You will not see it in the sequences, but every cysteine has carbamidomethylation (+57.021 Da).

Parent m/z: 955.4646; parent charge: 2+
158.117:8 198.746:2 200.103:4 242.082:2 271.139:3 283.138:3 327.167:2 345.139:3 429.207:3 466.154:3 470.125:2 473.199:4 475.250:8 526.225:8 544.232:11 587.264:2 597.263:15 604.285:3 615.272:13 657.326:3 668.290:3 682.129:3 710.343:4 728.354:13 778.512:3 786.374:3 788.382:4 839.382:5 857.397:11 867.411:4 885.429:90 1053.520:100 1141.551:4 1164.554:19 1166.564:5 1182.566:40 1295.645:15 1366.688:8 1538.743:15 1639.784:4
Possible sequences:
* AAGATGDAIEPAPPSQ[Deamidated]GAEAK (prob. 0.99)
PTMs: deamidation on Q16
Formula: C80H128N22O32
Theoretical neutral mass: 1908.9065 Da
Mass error: +4.3 ppm
Backbone bonds with an ion: 12 of 20
Protein match: MARCKS-related protein (MARCKSL1, P49006)
Position in protein: 57-77
Species: Homo sapiens
Precursor neutral mass: 1908.915 Da
Order taken from the database: A1-G3, P11-A12, P14-S15, G17-K21
Matched peaks: 1053.520 is y11 | 885.429 is y9 | 1182.566 is y12 | 1164.554 is y12-H2O | 597.263 is b8-H2O | 1295.645 is y13 | 1538.743 is y16 | 728.354 is b9 | 615.272 is b8 | 544.232 is b7 | 857.397 is b10 | 526.225 is b7-H2O | 1366.688 is y14 | 475.250 is y5 | 839.382 is b10-H2O | 710.343 is b9-H2O | 1639.784 is y17 | 788.382 is y8 | 200.103 is b3 | 867.411 is y9-H2O | 345.139 is int ATGD | 429.207 is b6 | 271.139 is b4 | 604.285 is y6 | 587.264 is y6-NH3

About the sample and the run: Taxon: Homo sapiens. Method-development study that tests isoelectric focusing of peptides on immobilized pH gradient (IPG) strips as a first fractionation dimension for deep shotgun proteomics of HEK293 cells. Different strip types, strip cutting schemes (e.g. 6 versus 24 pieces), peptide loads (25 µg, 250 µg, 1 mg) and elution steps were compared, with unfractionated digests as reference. The peptide ions were fragmented by HCD.